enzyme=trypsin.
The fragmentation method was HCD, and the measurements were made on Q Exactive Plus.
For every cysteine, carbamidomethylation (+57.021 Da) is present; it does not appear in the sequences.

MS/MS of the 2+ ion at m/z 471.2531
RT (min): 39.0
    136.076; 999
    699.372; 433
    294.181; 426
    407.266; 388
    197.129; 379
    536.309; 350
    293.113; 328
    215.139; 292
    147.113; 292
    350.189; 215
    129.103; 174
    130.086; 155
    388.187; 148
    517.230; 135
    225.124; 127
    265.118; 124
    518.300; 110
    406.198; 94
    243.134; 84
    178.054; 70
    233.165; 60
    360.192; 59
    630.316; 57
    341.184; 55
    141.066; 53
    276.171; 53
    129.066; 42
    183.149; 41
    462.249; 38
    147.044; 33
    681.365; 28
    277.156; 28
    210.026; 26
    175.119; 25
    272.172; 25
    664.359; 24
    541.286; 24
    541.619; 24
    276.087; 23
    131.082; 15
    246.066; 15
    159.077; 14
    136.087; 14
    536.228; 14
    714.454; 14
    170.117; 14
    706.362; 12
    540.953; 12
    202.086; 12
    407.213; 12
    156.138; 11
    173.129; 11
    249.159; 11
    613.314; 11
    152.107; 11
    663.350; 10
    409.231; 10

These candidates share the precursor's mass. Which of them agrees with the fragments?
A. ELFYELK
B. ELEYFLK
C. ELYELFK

C, i.e. ELYELFK. In terms of matched b and y ions, the counts are 4 for A, 5 for B and 8 for C.

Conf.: 99%
Fragment assignments: 129.103 -> y1-H2O, 130.086 -> y1-NH3, 136.076 -> imm(Y), 147.113 -> y1, 215.139 -> a2, 225.124 -> b2-H2O, 243.134 -> b2, 265.118 -> internal-YE-CO, 276.171 -> y2-H2O, 277.156 -> y2-NH3, 293.113 -> internal-YE, 294.181 -> y2, 341.184 -> y5-H2O(2+), 350.189 -> y5(2+), 388.187 -> b3-H2O, 406.198 -> b3, 407.266 -> y3, 462.249 -> precursor-H2O(2+), 517.230 -> b4-H2O, 518.300 -> y4-H2O, 536.309 -> y4, 630.316 -> b5-H2O, 681.365 -> y5-H2O, 699.372 -> y5